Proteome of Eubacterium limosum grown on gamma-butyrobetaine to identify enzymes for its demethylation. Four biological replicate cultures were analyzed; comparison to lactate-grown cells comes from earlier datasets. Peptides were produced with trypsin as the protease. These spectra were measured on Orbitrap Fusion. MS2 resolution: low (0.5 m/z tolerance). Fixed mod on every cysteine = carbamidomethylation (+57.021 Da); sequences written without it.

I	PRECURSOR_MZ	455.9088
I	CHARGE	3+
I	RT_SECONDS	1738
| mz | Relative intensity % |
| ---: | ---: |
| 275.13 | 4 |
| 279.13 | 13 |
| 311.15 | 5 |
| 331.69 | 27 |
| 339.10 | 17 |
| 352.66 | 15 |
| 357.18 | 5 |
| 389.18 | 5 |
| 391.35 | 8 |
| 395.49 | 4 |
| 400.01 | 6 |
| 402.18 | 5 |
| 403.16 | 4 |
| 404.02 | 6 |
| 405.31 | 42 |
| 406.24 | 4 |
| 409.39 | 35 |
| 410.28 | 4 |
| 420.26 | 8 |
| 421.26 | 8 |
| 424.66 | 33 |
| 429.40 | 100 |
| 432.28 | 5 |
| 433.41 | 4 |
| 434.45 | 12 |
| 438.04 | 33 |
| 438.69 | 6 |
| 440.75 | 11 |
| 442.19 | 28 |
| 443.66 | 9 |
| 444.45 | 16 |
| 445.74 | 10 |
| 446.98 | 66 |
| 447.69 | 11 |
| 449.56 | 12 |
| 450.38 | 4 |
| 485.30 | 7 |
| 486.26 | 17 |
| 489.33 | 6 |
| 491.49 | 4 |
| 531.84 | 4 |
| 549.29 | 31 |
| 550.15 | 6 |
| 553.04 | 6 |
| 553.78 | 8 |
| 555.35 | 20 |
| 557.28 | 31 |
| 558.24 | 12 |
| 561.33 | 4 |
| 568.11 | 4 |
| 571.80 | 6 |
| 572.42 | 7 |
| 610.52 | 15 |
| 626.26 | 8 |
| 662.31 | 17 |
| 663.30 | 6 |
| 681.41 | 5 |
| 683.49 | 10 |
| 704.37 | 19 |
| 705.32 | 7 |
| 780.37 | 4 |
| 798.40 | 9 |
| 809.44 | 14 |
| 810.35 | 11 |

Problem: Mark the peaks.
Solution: 279.13: b5²⁺; 331.69: y5²⁺; 352.66: b6²⁺; 389.18: y3; 405.31: y6²⁺; 409.39: b7²⁺; 440.75: y7²⁺; 486.26: b4; 549.29: y4; 550.15: y4 isotope; 553.78: b9²⁺; 557.28: b5; 558.24: b5 isotope; 610.52: b10²⁺ or y10-H2O²⁺; 662.31: y5; 663.30: y5 isotope; 704.37: b6; 705.32: b6 isotope; 809.44: y6

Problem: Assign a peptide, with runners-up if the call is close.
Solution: KEDIAFICEIK - 0.99